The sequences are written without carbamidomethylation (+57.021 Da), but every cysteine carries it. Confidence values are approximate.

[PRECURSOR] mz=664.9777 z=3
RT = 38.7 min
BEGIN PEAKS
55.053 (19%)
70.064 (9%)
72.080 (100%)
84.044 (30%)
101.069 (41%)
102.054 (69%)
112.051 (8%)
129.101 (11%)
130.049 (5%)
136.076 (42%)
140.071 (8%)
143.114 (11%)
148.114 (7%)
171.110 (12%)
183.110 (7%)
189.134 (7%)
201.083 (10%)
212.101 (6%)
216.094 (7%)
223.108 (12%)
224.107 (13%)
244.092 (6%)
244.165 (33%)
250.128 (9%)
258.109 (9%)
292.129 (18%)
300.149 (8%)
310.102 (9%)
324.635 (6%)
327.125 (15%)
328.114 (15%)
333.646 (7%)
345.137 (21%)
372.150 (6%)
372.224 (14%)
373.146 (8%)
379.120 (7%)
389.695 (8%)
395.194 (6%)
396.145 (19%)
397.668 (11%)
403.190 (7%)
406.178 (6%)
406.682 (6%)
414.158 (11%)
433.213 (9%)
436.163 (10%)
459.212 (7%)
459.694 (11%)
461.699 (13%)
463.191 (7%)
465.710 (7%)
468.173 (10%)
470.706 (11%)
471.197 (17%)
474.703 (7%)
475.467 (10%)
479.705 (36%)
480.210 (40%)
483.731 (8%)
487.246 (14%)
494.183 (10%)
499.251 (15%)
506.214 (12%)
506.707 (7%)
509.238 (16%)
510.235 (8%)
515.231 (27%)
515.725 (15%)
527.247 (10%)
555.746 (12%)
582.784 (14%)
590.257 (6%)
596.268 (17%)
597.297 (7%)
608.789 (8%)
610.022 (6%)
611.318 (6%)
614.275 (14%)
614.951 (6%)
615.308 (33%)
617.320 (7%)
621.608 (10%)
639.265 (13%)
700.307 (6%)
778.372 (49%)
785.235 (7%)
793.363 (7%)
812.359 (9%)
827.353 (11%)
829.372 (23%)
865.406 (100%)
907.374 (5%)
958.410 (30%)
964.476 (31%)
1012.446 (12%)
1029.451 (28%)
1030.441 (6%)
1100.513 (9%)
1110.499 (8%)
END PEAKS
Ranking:
  NPDSLSSQEAVSYQDQPK, 98%
PTMs: none; Elemental formula: C83H129N23O34; Precursor error: +2.0 ppm; Intensity explained: 54%; Bond coverage: 14 of 17; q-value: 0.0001; From protein: High potential iron-sulfur proteins family profile domain-containing protein (HFX_6278, I3RAZ0); Protein's organism: Haloferax mediterranei; Residues whose order the peaks leave open: N1-P2, S7-Q8, P17-K18
Labelled peaks:
  244.165 y2
  372.224 y3
  487.246 y4
  615.308 y5
  778.372 y6
  389.695 y6(2+)
  865.406 y7
  433.213 y7(2+)
  964.476 y8
  582.784 y10(2+)
  212.101 b2
  327.125 b3
  414.158 b4
  527.247 b5
  614.275 b6
  829.372 b8
  958.410 b9
  1029.451 b10
  129.101 y1-H2O
  597.297 y5-H2O
  310.102 b3-NH3
  396.145 b4-H2O
  509.238 b5-H2O
  596.268 b6-H2O
  1110.499 b11-H2O
  499.251 a5
  244.092 QD internal
  258.109 QE internal
  292.129 YQ internal
  372.150 QDQ internal
  70.064 Imm-P
  72.080 Imm-V
  84.044 Imm-E-H2O
  102.054 Imm-E
  136.076 Imm-Y

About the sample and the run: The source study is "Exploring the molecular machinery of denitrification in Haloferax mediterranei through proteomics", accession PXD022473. Taxonomy: Haloferax mediterranei ATCC 33500. Experimental condition: strain: R-4 (ATCC 33500); material: membrane fraction (detergent micelles); genotype: wild type; treatment: anaerobic with 50 mM nitrate (denitrifying); time: 6 days anaerobic incubation; medium: 20% salt water with 0.5% yeast extract; extract: Triton X-100 solubilised membrane proteins; method: reversed-phase peptide LC, positive ESI QTOF, Auto MS/MS. Proteins were cut into peptides with trypsin. The experiment used CID for fragmentation.